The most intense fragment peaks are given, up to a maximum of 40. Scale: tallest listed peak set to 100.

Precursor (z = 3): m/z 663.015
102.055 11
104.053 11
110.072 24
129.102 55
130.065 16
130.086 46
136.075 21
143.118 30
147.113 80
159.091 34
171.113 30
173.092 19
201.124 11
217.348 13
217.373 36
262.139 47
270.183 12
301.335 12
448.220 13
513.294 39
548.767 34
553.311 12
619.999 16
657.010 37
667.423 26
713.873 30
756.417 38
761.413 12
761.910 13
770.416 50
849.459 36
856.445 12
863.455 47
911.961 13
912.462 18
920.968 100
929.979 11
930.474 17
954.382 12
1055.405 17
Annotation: 102.055 -> a_1, 129.102 -> y_1-H2O, 130.086 -> y_1-NH3, 143.118 -> internal GI-CO, 147.113 -> y_1, 159.091 -> imm(W), 171.113 -> internal GI, 173.092 -> a_2, 201.124 -> internal SL, 262.139 -> y_2, 270.183 -> internal GIV, 448.220 -> y_3, 553.311 -> y_14^3, 619.999 -> y_16^3, 657.010 -> prec-H2O^3, 713.873 -> b_13^2, 761.413 -> b_14-H2O^2, 761.910 -> b_14-H2O^2+i, 770.416 -> b_14^2, 856.445 -> b_8, 863.455 -> b_15^2, 911.961 -> b_16-H2O^2, 912.462 -> b_16-NH3^2, 920.968 -> b_16^2
Candidates, best first:
* EAELRSGIVRNNSLWDK (probable)
Modified residues: none | Elemental formula: C85H139N27O28 | Theoretical neutral mass: 1986.0283 Da | Bonds covered: 7 of 16 | From protein: Long-chain-fatty-acid--CoA ligase 1 (Acsl1, P41216)

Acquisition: The material is from Mus musculus. Conditions of this sample: strain: C57BL/10J; extract: SDS lysate, MED FASP LysC and trypsin digest. Peptides were generated by digestion with trypsin. Note that the data were acquired on Q Exactive HF with HCD fragmentation.